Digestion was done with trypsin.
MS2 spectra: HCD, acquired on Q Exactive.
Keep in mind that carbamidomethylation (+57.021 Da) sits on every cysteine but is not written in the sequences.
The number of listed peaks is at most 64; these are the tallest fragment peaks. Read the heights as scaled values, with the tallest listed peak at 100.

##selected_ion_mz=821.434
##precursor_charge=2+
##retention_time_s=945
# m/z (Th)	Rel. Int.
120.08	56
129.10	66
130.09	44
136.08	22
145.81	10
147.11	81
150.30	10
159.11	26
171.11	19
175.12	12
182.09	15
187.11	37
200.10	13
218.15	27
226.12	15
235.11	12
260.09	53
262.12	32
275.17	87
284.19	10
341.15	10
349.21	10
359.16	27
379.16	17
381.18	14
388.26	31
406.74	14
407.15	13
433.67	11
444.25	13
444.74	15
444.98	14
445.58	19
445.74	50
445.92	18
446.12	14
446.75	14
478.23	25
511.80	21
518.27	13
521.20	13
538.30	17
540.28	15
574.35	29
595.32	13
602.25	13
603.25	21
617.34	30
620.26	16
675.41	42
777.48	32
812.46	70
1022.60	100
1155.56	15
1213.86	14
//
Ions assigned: 1022.60 (y10), 275.17 (y3), 147.11 (y1), 812.46 (y8), 129.10 (y1-H2O), 120.08 (imm. F), 260.09 (internal SGD), 130.09 (y1-NH3), 675.41 (y7), 187.11 (b2), 262.12 (internal FN), 388.26 (y4), 574.35 (y6), 218.15 (y2), 359.16 (b4), 159.11 (a2), 511.80 (y10 2+), 603.25 (b6-NH3), 171.11 (internal IG), 620.26 (b6), 226.12 (b3-H2O), 406.74 (y8 2+), 407.15 (internal SGDF), 602.25 (b6-H2O), 341.15 (b4-H2O)
Likeliest peptide: VSGDFNPIHTSVIGAK (very high, 99%)
PTMs: none; Calculated mass: 1640.8522 Da; Bonds covered: 10 of 15; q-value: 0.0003; Neutral mass: 1640.853 Da; Order not fixed by the main ion series: V1-S2, G3-D4, F5-N6, P7-I8, S11-V12